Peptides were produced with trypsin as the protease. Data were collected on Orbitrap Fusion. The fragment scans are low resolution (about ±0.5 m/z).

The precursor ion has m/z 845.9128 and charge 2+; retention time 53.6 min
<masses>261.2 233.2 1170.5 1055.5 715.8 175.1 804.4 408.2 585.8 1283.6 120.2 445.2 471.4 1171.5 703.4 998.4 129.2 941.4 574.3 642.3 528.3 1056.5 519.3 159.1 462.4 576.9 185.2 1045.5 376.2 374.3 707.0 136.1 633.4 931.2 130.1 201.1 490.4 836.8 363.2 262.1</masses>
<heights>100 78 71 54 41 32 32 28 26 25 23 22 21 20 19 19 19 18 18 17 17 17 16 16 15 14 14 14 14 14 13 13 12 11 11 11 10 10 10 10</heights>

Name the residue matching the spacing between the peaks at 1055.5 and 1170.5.
The two peaks differ by 115.0; this matches aspartate (D), residue mass 115.0.

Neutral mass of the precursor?
Neutral mass = 2 × (m/z − 1.00728) = 1689.811 Da.

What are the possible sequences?
FLFIDGGHTEEAAQR
Estimated confidence: 0.99
Other candidates: nothing close

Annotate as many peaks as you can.
y1 175.1 | a2 233.2 | b2 261.2 | y3 374.3 | b3 408.2 | y4 445.2 | y8-H2O^2+ 462.4 | y8^2+ 471.4 | y10-H2O^2+ 519.3 | y10^2+ 528.3 | y5 574.3 | y11-H2O^2+ 576.9 | y11^2+ 585.8 | y12-H2O^2+ 633.4 | y12^2+ 642.3 | y6 703.4 | y13-H2O^2+ 707.0 | y13^2+ 715.8 | y7 804.4 | parent-H2O^2+ 836.8 | y8 941.4 | y9 998.4 | y10 1055.5 | y10 M+1 1056.5 | y11 1170.5 | y11 M+1 1171.5 | y12 1283.6

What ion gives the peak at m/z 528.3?
The peak at m/z 528.3 is assigned to y10^2+, which represents the last 10 residues (GGHTEEAAQR), charge 2+.

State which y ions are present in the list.
y1, y3, y4, y5, y6, y7, y8, y9, y10, y11, y12 and y13.